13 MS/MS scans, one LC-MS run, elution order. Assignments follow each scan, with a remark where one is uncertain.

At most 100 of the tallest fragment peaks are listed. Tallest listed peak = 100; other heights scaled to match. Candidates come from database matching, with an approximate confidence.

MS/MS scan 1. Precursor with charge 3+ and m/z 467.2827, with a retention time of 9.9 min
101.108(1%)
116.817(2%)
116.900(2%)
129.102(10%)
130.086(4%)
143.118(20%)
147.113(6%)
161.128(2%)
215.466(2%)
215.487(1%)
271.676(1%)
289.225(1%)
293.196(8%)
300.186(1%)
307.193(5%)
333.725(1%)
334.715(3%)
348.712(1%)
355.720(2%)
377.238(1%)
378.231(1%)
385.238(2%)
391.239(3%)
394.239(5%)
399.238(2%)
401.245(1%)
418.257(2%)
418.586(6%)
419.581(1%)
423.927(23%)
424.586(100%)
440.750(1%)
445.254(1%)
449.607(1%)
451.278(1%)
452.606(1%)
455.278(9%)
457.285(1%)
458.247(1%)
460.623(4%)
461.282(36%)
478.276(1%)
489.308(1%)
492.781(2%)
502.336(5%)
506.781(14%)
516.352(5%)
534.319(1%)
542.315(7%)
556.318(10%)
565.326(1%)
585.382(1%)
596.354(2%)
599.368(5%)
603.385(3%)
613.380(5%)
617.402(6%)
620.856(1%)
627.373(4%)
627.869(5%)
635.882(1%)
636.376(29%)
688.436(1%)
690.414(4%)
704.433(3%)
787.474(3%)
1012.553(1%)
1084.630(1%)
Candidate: unassigned

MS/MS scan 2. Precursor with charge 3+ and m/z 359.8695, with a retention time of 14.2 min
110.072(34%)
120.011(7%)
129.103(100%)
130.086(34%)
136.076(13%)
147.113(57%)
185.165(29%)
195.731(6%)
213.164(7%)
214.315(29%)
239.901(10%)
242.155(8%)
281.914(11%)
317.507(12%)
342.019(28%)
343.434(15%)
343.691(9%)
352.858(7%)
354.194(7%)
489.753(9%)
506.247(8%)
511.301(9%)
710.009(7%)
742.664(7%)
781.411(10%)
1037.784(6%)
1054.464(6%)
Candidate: no confident match

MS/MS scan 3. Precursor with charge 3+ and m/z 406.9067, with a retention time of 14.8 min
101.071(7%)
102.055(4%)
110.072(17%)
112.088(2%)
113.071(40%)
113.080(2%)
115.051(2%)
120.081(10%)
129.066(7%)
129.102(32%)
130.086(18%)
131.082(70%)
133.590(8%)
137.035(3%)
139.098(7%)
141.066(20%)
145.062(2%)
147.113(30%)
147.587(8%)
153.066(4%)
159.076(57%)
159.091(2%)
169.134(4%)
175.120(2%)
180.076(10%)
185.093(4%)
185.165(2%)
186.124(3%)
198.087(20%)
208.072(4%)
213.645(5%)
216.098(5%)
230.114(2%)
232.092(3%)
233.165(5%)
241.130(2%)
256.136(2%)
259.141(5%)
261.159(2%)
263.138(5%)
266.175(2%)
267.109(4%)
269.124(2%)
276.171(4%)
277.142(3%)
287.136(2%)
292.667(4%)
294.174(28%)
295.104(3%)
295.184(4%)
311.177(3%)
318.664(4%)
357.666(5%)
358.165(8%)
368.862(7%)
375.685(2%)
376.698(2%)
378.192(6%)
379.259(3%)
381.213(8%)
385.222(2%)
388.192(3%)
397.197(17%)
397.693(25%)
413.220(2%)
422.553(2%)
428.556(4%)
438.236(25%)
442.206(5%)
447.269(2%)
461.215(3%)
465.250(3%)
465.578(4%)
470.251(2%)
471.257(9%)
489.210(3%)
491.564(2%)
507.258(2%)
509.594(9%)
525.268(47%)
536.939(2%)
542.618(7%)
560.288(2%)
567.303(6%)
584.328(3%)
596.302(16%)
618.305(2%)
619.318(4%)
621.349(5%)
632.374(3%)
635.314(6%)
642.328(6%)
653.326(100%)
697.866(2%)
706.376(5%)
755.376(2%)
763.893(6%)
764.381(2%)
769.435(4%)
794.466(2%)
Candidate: no peptide assigned

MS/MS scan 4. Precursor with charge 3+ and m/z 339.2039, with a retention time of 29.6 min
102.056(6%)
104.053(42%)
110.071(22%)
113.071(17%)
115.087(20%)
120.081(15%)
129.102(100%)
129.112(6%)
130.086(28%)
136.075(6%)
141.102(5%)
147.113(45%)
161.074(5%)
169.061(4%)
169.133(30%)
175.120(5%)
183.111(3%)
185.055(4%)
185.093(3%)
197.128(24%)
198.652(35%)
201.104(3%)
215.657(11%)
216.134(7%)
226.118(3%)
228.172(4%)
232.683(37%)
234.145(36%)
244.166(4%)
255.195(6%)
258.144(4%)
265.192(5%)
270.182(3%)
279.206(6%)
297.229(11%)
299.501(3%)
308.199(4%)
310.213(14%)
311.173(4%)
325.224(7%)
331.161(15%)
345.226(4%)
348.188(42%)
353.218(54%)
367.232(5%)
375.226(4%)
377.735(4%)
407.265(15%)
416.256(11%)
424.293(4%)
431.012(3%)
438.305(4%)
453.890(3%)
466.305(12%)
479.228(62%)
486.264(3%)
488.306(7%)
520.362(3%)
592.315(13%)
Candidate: VKPVLMNSK [very strong]
Calculated mass: 1014.5896 Da
Explained peaks: imm M at 104.053, y_1-H2O at 129.102, y_1-NH3 at 130.086, y_1 at 147.113, y_2-H2O at 216.134, b_2 at 228.172, y_2 at 234.145, a_3 at 297.229, b_3-NH3 at 308.199, int(PVL) at 310.213, b_3 at 325.224, y_3-NH3 at 331.161, y_3 at 348.188, b_4-NH3 at 407.265, b_4 at 424.293, int(KPVL) at 438.305, y_4 at 479.228, y_5 at 592.315

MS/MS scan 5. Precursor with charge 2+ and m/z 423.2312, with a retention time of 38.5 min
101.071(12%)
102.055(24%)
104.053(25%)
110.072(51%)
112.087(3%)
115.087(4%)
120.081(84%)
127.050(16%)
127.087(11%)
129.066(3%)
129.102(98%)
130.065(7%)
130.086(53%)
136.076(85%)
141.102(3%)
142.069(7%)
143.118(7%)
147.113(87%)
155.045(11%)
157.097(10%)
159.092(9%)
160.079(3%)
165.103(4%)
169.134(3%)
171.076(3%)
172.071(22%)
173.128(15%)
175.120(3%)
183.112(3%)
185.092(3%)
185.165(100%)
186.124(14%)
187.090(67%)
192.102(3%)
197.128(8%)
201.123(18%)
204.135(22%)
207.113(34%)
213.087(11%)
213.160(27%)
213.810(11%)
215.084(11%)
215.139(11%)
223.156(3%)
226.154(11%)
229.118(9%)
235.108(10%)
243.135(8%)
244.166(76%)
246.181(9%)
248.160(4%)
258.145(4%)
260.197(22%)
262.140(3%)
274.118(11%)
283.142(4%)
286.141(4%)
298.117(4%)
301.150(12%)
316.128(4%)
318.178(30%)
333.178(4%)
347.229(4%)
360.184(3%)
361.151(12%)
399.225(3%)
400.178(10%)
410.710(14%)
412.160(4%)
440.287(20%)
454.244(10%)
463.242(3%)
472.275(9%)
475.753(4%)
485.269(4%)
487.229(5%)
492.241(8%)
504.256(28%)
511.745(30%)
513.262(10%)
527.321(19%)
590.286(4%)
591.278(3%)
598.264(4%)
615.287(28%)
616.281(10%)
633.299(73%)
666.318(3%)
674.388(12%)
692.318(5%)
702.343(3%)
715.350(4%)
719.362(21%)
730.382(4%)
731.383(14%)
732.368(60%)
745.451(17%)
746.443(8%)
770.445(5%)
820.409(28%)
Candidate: IVEWNGK [very strong]
Calculated mass: 844.4443 Da
Explained peaks: imm E at 102.055, y_1-H2O at 129.102, y_1-NH3 at 130.086, y_1 at 147.113, imm W at 159.092, a_2 at 185.165, y_2-H2O at 186.124, y_2 at 204.135, b_2 at 213.160, y_3-NH3 at 301.150, y_3 at 318.178, y_4-NH3 at 487.229, y_4 at 504.256, y_5-H2O at 615.287, y_5 at 633.299, y_6 at 732.368

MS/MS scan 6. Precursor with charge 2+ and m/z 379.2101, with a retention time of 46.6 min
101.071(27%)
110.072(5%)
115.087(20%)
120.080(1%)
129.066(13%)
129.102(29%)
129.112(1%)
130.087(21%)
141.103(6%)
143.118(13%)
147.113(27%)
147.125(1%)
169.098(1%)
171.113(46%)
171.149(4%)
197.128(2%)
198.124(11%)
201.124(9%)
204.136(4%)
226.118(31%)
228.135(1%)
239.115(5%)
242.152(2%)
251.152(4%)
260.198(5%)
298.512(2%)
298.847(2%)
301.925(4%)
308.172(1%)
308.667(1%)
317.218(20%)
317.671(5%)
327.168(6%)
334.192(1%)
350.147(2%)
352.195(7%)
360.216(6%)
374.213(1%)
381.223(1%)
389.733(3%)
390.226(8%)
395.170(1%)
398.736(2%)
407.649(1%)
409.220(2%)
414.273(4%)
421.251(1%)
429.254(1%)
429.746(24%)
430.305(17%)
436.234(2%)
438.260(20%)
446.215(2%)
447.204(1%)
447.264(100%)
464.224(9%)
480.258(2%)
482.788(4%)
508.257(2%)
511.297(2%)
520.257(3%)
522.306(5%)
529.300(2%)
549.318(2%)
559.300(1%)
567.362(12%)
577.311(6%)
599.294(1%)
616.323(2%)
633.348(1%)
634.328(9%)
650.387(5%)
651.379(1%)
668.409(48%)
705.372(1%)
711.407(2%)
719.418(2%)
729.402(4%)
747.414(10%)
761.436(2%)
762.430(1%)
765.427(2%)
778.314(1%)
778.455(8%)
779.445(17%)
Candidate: DLDPIGK [strong]
Calculated mass: 756.4018 Da
Explained peaks: y_1-H2O at 129.102, y_1-NH3 at 130.087, y_1 at 147.113, a_2 at 201.124, y_2 at 204.136, y_3 at 317.218, y_4 at 414.273, y_5-H2O at 511.297, y_5 at 529.300
Another precursor seems to contribute: LGAPQTHLGLK (3+), giving b_2 at 171.113, b_3 at 242.152, y_2 at 260.198, y_4 at 430.305, y_5 at 567.362, y_6 at 668.409, b_7 at 705.372

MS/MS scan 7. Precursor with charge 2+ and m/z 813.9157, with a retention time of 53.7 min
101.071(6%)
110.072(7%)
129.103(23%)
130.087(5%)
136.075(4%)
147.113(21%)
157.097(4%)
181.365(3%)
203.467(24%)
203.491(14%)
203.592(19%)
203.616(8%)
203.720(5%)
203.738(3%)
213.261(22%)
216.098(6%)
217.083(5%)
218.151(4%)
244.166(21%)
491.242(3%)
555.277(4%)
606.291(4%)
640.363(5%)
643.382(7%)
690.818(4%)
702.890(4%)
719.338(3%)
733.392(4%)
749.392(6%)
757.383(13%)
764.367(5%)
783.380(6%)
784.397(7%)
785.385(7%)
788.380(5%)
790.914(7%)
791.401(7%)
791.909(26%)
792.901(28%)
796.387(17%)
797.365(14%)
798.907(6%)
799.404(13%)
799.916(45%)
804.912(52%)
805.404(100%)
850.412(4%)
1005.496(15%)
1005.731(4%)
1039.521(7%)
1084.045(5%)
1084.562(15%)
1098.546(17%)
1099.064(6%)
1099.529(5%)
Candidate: not identified

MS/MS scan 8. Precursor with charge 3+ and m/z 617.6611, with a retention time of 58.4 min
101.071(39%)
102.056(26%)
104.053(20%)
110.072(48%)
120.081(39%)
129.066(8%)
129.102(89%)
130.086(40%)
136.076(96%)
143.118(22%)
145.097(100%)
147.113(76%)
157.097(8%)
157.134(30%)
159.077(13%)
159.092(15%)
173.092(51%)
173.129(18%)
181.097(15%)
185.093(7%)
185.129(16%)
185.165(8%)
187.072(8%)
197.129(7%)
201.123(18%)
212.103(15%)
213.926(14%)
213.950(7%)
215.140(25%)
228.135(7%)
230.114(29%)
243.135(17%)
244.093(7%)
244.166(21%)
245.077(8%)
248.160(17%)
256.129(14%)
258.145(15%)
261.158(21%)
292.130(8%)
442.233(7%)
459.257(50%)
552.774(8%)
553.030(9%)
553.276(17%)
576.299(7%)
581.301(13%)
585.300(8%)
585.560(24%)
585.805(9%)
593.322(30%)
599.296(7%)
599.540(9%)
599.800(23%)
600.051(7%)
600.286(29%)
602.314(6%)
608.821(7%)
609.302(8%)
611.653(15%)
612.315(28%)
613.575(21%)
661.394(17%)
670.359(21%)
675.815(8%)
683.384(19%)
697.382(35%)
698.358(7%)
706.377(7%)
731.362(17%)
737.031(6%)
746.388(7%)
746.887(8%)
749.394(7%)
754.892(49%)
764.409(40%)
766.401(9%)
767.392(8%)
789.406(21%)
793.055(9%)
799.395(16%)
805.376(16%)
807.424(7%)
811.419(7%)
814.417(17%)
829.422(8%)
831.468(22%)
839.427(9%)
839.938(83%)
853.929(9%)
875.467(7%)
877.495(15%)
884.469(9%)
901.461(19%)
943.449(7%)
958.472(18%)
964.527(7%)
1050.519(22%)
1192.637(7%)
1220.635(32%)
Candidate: TAGLDSSARVTGLYPNTK [strong]
Calculated mass: 1849.9534 Da
Explained peaks: y_1-H2O at 129.102, y_1-NH3 at 130.086, imm Y at 136.076, a_2 at 145.097, y_1 at 147.113, b_2 at 173.092, b_3-H2O at 212.103, b_3 at 230.114, y_2 at 248.160, int(VTG) at 258.145, y_4-NH3 at 442.233, y_4 at 459.257, p-H2O^3 at 611.653, y_13^2 at 697.382, y_14-NH3^2 at 746.388, y_14-NH3^2 iso1 at 746.887, y_14^2 at 754.892, y_15^2 at 811.419, y_16^2 at 839.938, y_17^2 at 875.467

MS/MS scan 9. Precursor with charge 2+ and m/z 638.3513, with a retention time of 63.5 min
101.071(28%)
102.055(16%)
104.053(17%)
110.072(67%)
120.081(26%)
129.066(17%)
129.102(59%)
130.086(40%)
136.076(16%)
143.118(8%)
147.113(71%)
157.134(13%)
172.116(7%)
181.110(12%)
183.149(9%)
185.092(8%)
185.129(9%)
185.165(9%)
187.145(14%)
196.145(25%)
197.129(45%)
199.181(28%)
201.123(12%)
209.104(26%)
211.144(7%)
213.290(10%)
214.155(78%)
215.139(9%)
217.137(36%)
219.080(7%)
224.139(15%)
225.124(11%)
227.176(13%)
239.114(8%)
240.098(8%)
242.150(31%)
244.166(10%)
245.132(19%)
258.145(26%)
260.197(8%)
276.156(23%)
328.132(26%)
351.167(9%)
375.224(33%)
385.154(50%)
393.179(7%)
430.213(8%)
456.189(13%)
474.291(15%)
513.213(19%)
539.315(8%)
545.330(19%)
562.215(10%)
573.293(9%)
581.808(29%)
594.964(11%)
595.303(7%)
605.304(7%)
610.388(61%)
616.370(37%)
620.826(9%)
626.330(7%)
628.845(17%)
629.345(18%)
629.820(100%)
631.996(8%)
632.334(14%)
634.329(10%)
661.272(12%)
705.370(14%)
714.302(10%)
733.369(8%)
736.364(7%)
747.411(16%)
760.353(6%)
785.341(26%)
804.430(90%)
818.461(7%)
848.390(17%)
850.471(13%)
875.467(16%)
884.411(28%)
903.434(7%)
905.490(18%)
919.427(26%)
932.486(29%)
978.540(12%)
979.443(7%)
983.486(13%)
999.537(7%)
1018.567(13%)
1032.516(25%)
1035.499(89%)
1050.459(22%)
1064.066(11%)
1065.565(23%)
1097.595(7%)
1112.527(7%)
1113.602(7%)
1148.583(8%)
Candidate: LPSGAYEGGALIK [moderate]
Explained peaks: imm E at 102.055, y_1-H2O at 129.102, y_1-NH3 at 130.086, imm Y at 136.076, y_1 at 147.113, a_2 at 183.149, b_2 at 211.144, y_2 at 260.197, y_12-NH3^2 at 573.293, y_12^2 at 581.808, p-H2O^2 at 629.345, y_8 at 850.471, b_10 at 903.434, y_10 at 978.540, y_11 at 1065.565

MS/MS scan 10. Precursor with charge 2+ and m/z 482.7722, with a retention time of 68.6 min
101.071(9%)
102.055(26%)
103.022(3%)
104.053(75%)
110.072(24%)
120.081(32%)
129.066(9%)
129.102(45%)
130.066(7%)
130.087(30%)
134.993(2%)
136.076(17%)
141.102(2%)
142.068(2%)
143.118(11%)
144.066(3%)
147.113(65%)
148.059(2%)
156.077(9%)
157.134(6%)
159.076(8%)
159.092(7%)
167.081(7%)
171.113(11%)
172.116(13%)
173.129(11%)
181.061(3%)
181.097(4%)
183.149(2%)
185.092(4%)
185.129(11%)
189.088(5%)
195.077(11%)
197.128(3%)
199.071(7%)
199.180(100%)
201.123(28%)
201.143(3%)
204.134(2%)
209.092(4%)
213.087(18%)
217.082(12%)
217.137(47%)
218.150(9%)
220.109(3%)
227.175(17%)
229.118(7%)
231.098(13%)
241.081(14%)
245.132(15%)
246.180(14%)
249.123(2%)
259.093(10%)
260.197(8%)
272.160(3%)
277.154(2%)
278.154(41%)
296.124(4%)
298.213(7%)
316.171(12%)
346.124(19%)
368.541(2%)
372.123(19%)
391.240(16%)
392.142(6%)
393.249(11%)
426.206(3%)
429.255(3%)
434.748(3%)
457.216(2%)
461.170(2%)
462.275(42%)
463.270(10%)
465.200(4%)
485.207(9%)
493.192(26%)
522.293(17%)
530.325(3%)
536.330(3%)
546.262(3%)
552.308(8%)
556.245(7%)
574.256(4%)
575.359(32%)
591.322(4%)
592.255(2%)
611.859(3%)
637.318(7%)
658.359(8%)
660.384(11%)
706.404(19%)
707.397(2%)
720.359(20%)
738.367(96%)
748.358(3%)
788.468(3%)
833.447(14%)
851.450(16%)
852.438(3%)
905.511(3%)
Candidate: LITDEFVK [very strong]
Calculated mass: 963.5277 Da
Explained peaks: imm E at 102.055, imm F at 120.081, y_1-H2O at 129.102, y_1-NH3 at 130.087, y_1 at 147.113, a_2 at 199.180, b_2 at 227.175, y_2 at 246.180, int(TDE) at 346.124, y_3 at 393.249, int(TDEF) at 493.192, y_4 at 522.293, y_5 at 637.318, y_6-H2O at 720.359, y_6 at 738.367, y_7-H2O at 833.447, y_7 at 851.450

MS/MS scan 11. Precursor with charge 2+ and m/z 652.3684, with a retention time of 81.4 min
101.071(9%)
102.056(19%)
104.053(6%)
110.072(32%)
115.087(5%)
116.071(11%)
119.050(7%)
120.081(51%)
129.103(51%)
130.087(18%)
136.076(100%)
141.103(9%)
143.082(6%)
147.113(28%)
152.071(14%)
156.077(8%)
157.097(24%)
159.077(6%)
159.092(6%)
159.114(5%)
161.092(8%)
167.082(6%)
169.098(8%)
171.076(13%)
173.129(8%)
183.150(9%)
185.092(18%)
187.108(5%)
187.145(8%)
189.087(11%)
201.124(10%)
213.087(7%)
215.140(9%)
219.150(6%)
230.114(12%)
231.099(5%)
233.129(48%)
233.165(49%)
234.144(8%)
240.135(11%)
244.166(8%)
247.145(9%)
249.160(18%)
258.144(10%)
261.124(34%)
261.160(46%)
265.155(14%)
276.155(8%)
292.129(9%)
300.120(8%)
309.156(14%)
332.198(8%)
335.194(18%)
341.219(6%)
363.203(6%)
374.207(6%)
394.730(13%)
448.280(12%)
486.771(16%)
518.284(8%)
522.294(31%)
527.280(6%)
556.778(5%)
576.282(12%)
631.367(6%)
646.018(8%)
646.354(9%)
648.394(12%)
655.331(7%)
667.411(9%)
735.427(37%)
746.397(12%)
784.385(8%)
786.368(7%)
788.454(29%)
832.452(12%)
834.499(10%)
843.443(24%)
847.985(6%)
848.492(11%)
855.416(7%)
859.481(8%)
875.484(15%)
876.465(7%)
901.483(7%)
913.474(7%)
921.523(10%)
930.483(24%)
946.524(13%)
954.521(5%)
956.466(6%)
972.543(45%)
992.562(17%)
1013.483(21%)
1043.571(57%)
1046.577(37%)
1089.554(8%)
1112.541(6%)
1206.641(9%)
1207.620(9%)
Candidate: IFAPSPSLLSGSK [strong]
Calculated mass: 1302.7184 Da
Explained peaks: imm F at 120.081, y_1-H2O at 129.103, y_1-NH3 at 130.087, y_1 at 147.113, a_2 at 233.165, y_2 at 234.144, int(LSG-H2O) at 240.135, int(LSG) at 258.144, b_2 at 261.160, b_3 at 332.198, y_8^2 at 394.730, y_10^2 at 486.771, y_11^2 at 522.294, y_8 at 788.454, y_9 at 875.484, y_10-H2O at 954.521, y_10 at 972.543, y_11 at 1043.571

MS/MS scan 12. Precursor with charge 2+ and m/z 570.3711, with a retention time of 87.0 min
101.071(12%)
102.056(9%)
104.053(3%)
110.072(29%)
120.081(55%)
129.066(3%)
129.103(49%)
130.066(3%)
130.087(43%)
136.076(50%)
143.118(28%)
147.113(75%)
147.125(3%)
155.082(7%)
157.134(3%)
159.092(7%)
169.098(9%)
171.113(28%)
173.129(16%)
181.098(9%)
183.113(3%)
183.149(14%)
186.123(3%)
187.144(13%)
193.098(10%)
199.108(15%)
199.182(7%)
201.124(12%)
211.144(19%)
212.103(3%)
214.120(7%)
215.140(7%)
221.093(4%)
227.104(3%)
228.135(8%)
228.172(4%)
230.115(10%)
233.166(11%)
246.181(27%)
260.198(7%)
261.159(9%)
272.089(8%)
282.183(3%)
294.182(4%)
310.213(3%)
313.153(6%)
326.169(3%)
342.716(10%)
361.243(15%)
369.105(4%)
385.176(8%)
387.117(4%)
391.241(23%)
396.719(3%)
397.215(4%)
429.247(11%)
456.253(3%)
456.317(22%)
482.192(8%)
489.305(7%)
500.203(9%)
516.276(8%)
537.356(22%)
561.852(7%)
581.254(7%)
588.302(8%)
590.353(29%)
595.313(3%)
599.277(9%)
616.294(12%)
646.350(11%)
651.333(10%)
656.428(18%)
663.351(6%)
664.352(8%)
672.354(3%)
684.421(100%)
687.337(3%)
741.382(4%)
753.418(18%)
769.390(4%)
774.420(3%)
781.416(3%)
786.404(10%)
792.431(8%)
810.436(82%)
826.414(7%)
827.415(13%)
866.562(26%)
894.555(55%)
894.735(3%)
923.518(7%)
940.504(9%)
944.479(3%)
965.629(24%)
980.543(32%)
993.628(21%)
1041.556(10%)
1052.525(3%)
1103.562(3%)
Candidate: unassigned

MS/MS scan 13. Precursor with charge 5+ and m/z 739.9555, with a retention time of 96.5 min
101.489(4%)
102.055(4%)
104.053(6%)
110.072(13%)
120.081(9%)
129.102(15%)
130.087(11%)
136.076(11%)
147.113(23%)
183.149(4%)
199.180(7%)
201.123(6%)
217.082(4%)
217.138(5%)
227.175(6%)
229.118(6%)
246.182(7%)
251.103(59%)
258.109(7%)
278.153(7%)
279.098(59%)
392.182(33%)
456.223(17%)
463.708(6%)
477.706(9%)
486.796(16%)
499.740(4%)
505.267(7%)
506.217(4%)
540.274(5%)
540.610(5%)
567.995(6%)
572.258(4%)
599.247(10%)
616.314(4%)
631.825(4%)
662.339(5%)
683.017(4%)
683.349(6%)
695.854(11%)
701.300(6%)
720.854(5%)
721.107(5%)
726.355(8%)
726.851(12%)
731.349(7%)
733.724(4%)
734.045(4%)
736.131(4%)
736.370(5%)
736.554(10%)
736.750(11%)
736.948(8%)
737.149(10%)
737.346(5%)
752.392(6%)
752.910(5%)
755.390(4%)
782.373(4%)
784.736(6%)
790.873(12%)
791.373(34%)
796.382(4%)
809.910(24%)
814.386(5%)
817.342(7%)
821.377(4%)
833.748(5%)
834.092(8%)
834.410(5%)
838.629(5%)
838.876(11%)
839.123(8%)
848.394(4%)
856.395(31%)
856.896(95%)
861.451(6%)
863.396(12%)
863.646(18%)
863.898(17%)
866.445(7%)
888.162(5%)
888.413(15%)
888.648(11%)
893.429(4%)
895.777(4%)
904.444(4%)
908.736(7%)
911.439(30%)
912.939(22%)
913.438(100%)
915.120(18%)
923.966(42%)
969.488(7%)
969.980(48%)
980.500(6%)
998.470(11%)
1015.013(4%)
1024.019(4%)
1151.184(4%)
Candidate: not identified
Several fragments fit a peptide of similar m/z: IGRYHQHLQEQLDLDLSPLEYMMK (4+), giving y_1 at 147.113, y_2 at 278.153, y_4 at 572.258, y_5 at 701.300, b_6 at 755.390, y_6 at 814.386, y_7 at 911.439, y_8 at 998.470

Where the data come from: Sample species: Mus musculus. The proteins underwent trypsin digestion. MS/MS on Q Exactive HF, fragmentation by HCD.